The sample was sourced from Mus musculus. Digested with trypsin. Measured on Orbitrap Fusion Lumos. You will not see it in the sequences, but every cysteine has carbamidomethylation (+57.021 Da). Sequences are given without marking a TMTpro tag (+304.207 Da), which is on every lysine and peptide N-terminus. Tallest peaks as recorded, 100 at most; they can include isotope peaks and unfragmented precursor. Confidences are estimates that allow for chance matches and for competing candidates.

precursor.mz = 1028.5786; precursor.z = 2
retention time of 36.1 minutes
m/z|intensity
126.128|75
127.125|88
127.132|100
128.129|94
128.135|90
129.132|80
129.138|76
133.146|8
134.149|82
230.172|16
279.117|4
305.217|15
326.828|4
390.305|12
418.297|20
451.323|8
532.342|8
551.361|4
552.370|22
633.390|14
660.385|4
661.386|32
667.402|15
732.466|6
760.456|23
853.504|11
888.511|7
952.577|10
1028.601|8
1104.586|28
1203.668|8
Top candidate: INEVQTDVSVDTK
Posterior probability: 0.99
PTMs: only the fixed ones | Chemical formula: C76[13C]14H152N18[15N]4O31 | Matched intensity: 96% | Cleavages seen: 10 of 12 | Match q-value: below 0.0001 | Protein: Twinfilin-1 (Twf1, Q91YR1) | Protein positions: 159-171 | Neutral mass: 2055.143 Da
Peak assignments:
  126.128 tag reporter
  127.125 tag reporter
  127.132 tag reporter
  128.129 tag reporter
  128.135 tag reporter
  129.132 tag reporter
  129.138 tag reporter
  133.146 tag reporter
  134.149 tag reporter
  305.217 cleaved tag
  390.305 a1
  418.297 b1
  451.323 y1
  532.342 b2
  552.370 y2
  633.390 a3
  661.386 b3
  667.402 y3
  732.466 a4
  760.456 b4
  853.504 y5
  888.511 b5
  952.577 y6
  1104.586 b7
  1203.668 b8